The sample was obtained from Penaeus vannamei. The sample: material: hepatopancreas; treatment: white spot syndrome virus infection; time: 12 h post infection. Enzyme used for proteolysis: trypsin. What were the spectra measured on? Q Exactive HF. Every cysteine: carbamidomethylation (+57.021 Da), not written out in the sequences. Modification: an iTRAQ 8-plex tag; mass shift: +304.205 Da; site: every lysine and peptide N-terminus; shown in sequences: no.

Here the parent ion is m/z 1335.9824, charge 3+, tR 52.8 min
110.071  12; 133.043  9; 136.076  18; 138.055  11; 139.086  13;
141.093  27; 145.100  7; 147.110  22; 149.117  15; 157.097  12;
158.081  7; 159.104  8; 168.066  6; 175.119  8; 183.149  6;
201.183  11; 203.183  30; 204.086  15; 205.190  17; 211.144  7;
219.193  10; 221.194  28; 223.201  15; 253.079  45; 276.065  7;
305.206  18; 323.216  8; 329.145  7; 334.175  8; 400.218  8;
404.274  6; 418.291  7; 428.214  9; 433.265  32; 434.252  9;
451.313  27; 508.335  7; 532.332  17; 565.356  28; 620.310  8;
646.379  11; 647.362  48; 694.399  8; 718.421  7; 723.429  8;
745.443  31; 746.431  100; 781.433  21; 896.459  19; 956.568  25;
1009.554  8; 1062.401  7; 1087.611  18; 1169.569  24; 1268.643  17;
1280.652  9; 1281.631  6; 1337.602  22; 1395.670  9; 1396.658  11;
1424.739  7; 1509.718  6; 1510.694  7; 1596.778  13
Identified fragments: 451.313: y1 +K, 508.335: y2 +G, 565.356: y3 +G, 694.399: y4 +E, 781.433: y5 +S, 896.459: y6 +D, 1009.554: y7 +I, 1169.569: y8 +C, 1268.643: y9 +V, 1424.739: y11 +GV, 1596.778: y13 +GN[+0.9840], 433.265: b1 +Q, 532.332: b2 +V, 647.362: b3 +D, 746.431: b4 +V, 956.568: b6 +PI, 1087.611: b7 +M, 157.097: VG internal, 183.149: PI-CO internal, 211.144: PI internal, 276.065: DC internal, 329.145: VGN[+0.9840]G internal, 334.175: AVY internal, 133.043: immonium C(cam), 136.076: immonium Y
Peptide candidates:
1. QVDVPIMTNDDCN[+0.9840]AVYGIVGN[+0.9840]GVVCIDSEGGK (30%)
2. QVDVPIMTNDDCNAVYGIVGN[+0.9840]GVVCIDSEGGK selected as M+1 (30%)
3. QVDVPIMTN[+0.9840]DDCNAVYGIVGN[+0.9840]GVVCIDSEGGK (25%)
Observed mass: 4004.925 Da